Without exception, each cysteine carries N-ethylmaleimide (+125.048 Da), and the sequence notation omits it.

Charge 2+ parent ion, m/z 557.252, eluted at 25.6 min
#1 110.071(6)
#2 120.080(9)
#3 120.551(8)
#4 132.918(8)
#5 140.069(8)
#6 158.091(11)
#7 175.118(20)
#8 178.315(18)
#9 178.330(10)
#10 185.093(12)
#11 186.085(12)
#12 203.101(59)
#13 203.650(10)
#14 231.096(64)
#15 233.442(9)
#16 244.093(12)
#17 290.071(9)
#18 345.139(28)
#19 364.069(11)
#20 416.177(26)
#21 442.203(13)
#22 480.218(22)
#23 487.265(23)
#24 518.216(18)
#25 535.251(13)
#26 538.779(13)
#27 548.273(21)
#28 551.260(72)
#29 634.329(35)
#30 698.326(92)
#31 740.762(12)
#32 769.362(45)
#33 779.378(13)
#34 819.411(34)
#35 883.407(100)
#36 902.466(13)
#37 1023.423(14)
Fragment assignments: 175.12 y1 +R, 480.22 y4 +SAM[+15.9949], 551.26 y5 +A, 698.33 y6 +F, 769.36 y7 +A, 883.41 y8 +N, 442.20 y8^2, 231.10 b2 +TE, 345.14 b3 +N, 416.18 b4 +A, 158.09 y1-NH3, 634.33 y6-CH4SO, 819.41 y8-CH4SO, 203.10 a2, 186.09 int NA, 244.09 int EN, 120.08 F immonium
Shortlist:
- TENAFASAM[+15.9949]R	almost certain, 99%
Calculated monoisotopic mass: 1112.4921 Da
Explained intensity: 73%
Bonds covered: 6 of 9
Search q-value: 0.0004
Precursor neutral mass: 1112.489 Da
Order not shown by the fragments: T1-E2, S7-M9

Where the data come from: The study's record names Yarrowia lipolytica and Rhodotorula toruloides. Sample conditions: strain: IFO0880; material: cells; method: label-free data-dependent acquisition, Orbitrap Fusion Lumos. Enzyme: trypsin. The peptide ions were fragmented by HCD.